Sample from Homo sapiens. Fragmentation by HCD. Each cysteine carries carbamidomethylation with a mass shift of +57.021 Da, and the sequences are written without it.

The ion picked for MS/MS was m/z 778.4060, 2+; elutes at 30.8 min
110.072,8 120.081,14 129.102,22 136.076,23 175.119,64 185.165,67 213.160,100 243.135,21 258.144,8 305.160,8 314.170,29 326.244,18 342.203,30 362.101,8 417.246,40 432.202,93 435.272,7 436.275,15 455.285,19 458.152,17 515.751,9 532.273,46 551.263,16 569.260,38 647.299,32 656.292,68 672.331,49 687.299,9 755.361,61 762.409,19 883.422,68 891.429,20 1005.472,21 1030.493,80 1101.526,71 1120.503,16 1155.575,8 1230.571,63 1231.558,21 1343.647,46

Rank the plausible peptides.
  LVLEAFQVSHPCR	0.99

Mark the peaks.
213.160 -> b2 | 432.202 -> y3 | 1030.493 -> y8 | 1101.526 -> y9 | 656.292 -> y5 | 883.422 -> y7 | 185.165 -> a2 | 175.119 -> y1 | 1230.571 -> y10 | 755.361 -> y6 | 672.331 -> y11^2 | 1343.647 -> y11 | 569.260 -> y4 | 342.203 -> int(VLE) | 314.170 -> int(LEA) | 243.135 -> int(LE) | 455.285 -> b4 | 326.244 -> b3 | 551.263 -> y9^2 | 120.081 -> imm F | 515.751 -> y8^2 | 110.072 -> imm H

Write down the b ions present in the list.
b2, b3 and b4.

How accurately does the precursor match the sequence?
A theoretical m/z of 778.4061 puts the error at -0.2 ppm.

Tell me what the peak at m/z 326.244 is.
The signal at m/z 326.244 is annotated b3: the first 3 residues (LVL), charge 1+.

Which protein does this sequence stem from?
Maleylacetoacetate isomerase (GSTZ1, O43708), residues 194 to 206.